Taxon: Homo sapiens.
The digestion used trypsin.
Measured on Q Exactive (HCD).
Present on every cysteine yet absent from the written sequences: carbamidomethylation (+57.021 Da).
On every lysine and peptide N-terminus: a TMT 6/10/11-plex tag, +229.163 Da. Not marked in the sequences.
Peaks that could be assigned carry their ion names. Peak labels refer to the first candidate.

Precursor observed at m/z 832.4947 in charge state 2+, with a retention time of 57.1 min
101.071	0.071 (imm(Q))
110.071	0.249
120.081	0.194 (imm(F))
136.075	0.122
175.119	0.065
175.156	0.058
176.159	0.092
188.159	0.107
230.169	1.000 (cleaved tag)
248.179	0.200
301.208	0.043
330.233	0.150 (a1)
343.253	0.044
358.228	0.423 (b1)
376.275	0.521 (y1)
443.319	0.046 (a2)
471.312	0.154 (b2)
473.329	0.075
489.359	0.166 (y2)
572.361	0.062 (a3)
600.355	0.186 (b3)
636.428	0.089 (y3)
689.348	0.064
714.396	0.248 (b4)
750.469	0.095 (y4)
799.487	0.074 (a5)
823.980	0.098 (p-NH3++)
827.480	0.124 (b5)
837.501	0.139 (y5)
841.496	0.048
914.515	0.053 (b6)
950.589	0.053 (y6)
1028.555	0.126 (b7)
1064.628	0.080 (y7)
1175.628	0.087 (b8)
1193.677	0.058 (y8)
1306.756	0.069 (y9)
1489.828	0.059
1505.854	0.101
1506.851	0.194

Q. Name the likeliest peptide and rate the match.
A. QLENLSNFIK
Confidence in the match: very strong, 99%

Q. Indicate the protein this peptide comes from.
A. Calponin-2 (CNN2, Q99439), residues 84 to 93.